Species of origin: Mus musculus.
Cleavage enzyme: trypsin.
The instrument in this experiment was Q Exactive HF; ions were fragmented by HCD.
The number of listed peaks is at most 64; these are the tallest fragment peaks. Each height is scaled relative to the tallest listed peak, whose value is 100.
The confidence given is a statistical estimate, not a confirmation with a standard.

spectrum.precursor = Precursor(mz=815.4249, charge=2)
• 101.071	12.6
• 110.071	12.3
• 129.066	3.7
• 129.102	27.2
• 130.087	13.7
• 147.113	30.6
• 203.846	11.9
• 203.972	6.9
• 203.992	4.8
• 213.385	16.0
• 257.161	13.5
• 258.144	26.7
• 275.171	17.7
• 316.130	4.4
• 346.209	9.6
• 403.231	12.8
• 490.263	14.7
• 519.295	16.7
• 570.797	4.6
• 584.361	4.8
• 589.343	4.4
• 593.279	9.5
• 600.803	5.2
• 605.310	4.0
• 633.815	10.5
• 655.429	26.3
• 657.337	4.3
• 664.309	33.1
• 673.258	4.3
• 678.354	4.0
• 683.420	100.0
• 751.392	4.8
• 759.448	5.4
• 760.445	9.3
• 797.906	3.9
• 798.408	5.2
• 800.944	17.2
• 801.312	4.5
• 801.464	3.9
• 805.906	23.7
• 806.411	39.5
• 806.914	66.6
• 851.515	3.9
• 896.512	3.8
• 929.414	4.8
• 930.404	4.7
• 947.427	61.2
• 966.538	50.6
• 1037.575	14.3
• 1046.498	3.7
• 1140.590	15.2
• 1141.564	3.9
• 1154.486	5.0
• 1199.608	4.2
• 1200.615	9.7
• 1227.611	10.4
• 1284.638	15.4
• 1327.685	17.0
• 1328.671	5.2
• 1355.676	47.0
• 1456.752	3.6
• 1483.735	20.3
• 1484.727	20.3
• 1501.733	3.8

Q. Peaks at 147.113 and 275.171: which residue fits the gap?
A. The step is 128.058; glutamine (Q) has residue mass 128.059 and matches it.

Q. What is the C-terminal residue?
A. Lysine (K).

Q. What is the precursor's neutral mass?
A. Computed: 1628.835 Da. Method: (m/z − 1.00728) × 2.

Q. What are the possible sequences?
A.
#1 RVGLSAVPADACSGAQK 99%

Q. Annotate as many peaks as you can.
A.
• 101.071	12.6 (imm. Q)
• 110.071	12.3 (unassigned)
• 129.066	3.7 (int(GA))
• 129.102	27.2 (y1-H2O)
• 130.087	13.7 (y1-NH3)
• 147.113	30.6 (y1)
• 203.846	11.9 (unassigned)
• 203.972	6.9 (unassigned)
• 203.992	4.8 (unassigned)
• 213.385	16.0 (unassigned)
• 257.161	13.5 (y2-H2O)
• 258.144	26.7 (y2-NH3)
• 275.171	17.7 (y2)
• 316.130	4.4 (unassigned)
• 346.209	9.6 (y3)
• 403.231	12.8 (y4)
• 490.263	14.7 (y5)
• 519.295	16.7 (b11^2)
• 570.797	4.6 (b12^2)
• 584.361	4.8 (unassigned)
• 589.343	4.4 (unassigned)
• 593.279	9.5 (unassigned)
• 600.803	5.2 (unassigned)
• 605.310	4.0 (b13-H2O^2)
• 633.815	10.5 (b14-H2O^2)
• 655.429	26.3 (a7)
• 657.337	4.3 (unassigned)
• 664.309	33.1 (y7)
• 673.258	4.3 (unassigned)
• 678.354	4.0 (unassigned)
• 683.420	100.0 (b7)
• 751.392	4.8 (unassigned)
• 759.448	5.4 (unassigned)
• 760.445	9.3 (unassigned)
• 797.906	3.9 (unassigned)
• 798.408	5.2 (unassigned)
• 800.944	17.2 (unassigned)
• 801.312	4.5 (unassigned)
• 801.464	3.9 (unassigned)
• 805.906	23.7 (unassigned)
• 806.411	39.5 (p-H2O^2)
• 806.914	66.6 (p-NH3^2)
• 851.515	3.9 (b9)
• 896.512	3.8 (unassigned)
• 929.414	4.8 (y10-H2O)
• 930.404	4.7 (y10-NH3)
• 947.427	61.2 (y10)
• 966.538	50.6 (b10)
• 1037.575	14.3 (b11)
• 1046.498	3.7 (y11)
• 1140.590	15.2 (b12)
• 1141.564	3.9 (unassigned)
• 1154.486	5.0 (unassigned)
• 1199.608	4.2 (unassigned)
• 1200.615	9.7 (unassigned)
• 1227.611	10.4 (b13)
• 1284.638	15.4 (b14)
• 1327.685	17.0 (a15)
• 1328.671	5.2 (unassigned)
• 1355.676	47.0 (b15)
• 1456.752	3.6 (unassigned)
• 1483.735	20.3 (b16)
• 1484.727	20.3 (b16 isotope)
• 1501.733	3.8 (unassigned)

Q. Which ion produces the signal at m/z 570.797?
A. It is b12^2 at m/z 570.797: the first 12 residues (RVGLSAVPADAC), charge 2+.

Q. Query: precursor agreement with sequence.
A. Calculated m/z: 815.4225; error: +2.9 ppm.

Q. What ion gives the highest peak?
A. mz=683.420; ion=b7; description=the first 7 residues (RVGLSAV), charge 1+

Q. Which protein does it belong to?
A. N-acylneuraminate cytidylyltransferase (Cmas, Q99KK2), residues 381 to 397.